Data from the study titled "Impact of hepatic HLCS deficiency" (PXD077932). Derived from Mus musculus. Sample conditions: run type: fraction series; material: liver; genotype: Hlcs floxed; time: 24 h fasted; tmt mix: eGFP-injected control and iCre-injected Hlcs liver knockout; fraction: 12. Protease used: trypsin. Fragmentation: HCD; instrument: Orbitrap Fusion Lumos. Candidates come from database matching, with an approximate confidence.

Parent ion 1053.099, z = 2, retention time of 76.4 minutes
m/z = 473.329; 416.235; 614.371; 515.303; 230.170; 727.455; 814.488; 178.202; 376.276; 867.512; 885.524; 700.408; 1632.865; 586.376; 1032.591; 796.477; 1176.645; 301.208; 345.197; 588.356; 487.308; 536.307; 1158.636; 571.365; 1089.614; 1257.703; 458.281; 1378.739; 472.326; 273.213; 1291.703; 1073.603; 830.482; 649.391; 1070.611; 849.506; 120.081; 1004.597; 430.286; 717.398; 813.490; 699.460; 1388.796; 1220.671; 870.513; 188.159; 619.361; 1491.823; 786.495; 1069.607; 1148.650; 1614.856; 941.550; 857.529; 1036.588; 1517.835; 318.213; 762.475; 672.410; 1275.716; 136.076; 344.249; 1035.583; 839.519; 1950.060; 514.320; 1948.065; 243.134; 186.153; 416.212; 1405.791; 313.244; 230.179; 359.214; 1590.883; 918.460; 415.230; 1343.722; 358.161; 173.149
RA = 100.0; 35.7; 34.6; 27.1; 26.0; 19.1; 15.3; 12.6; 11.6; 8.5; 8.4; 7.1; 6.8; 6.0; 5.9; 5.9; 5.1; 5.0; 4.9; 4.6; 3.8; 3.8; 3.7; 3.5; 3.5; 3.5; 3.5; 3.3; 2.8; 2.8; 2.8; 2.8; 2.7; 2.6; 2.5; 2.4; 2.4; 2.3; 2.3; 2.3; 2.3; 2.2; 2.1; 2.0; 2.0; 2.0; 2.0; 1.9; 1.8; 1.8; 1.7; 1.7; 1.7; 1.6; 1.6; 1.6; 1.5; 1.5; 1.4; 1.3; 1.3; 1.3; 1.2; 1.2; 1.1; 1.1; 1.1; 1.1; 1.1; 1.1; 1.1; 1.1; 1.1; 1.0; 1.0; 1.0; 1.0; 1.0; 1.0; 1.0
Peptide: [+229.1629]-ADVVISAFGSVLEDPK[+229.1629]
Certainty: high, 99%
PTMs: a TMT 6/10/11-plex tag on the N-terminus and a TMT 6/10/11-plex tag on K16
Chemical formula: C90[13C]8H159N19[15N]2O29
Monoisotopic mass: 2104.1822 Da
Share of listed intensity explained: 82%
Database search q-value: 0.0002
Organism: Mus musculus
Observed mass: 2104.183 Da
Ion assignments:
473.329 y2
416.235 b2
614.371 b4
515.303 b3
230.170 intact tag
727.455 b5
814.488 b6
376.276 y1
867.512 b7-H2O
885.524 b7
1632.865 b14
586.376 a4
1032.591 b8
796.477 b6-H2O
1176.645 b10
301.208 b1
588.356 y3
487.308 a3
1158.636 b10-H2O
1089.614 b9
1257.703 b11-H2O
1378.739 y11
273.213 a1
1291.703 y10
1073.603 y8
830.482 y5
120.081 imm. F
1004.597 a8
717.398 y4
699.460 a5
1388.796 b12
1220.671 y9
1491.823 y12
786.495 a6
1148.650 a10
1614.856 b14-H2O
857.529 a7
1517.835 b13
1275.716 b11
243.134 int. LE
1590.883 y13
358.161 int. LED